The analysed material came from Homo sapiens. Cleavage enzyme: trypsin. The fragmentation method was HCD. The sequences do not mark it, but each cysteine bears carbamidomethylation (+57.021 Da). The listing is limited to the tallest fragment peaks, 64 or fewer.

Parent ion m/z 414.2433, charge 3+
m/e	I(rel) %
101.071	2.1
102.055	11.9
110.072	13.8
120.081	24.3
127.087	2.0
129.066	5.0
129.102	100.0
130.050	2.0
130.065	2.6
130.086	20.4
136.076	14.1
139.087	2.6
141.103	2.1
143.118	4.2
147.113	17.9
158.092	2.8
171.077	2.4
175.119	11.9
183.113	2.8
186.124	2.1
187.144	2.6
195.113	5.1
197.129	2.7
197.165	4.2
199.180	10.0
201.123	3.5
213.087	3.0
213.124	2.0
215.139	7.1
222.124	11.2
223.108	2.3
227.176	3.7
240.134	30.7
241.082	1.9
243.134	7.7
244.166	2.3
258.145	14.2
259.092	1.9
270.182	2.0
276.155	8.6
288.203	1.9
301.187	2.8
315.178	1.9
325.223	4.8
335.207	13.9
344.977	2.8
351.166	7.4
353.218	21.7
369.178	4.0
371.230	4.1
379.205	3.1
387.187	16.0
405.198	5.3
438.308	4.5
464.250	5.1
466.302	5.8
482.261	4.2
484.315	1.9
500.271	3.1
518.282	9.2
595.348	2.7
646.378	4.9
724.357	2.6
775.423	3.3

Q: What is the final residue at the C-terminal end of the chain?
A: Lysine, i.e. K.

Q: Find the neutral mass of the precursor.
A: The calculation (m/z − 1.00728) × 3 returns 1239.708 Da.

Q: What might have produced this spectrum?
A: (-17.03)-QKLLEKIEEK, probability 0.99

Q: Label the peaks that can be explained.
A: y1 147.113 | y2 276.155 | y3 405.198 | y4 518.282 | y5 646.378 | y6 775.423 | b2 240.134 | b3 353.218 | b4 466.302 | b5 595.348 | y1-H2O 129.102 | y1-NH3 130.086 | y2-H2O 258.145 | y3-H2O 387.187 | y4-H2O 500.271 | y5-NH3(2+) 315.178 | y6-H2O(2+) 379.205 | b2-H2O 222.124 | b2-NH3 223.108 | b3-H2O 335.207 | a3 325.223 | a4 438.308 | internal LEK 371.230 | internal KLLE 484.315 | immonium Q 101.071 | immonium E 102.055

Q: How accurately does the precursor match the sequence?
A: From the calculated m/z, 414.2431, an error of +0.5 ppm follows.

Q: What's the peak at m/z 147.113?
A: The signal at m/z 147.113 is annotated y1: the last residue (K), charge 1+.